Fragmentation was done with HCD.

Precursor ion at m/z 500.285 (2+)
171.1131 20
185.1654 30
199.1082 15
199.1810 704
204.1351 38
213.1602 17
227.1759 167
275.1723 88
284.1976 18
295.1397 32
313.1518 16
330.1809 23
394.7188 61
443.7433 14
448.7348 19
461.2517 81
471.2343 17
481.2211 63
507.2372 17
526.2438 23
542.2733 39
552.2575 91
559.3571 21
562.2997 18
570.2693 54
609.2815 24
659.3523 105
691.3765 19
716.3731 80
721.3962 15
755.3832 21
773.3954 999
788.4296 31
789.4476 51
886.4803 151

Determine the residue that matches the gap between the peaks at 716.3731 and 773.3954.
The separation is 57.0223, consistent with glycine (G) at residue mass 57.0215.

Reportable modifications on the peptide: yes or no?
Nope.

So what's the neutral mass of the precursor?
First m/z − 1.00728, then × 2: 998.555 Da.

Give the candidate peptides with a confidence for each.
#1 LLGGPTWAGK 0.99

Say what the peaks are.
171.1131 [internal LG] | 199.1082 [internal PT] | 199.1810 [a2] | 204.1351 [y2] | 227.1759 [b2] | 275.1723 [y3] | 284.1976 [b3] | 313.1518 [internal GGPT] | 330.1809 [y6²⁺] | 443.7433 [y9²⁺] | 461.2517 [y4] | 562.2997 [y5] | 659.3523 [y6] | 716.3731 [y7] | 755.3832 [y8-H2O] | 773.3954 [y8] | 886.4803 [y9]

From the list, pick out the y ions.
y2, y3, y4, y5, y6, y7, y8 and y9.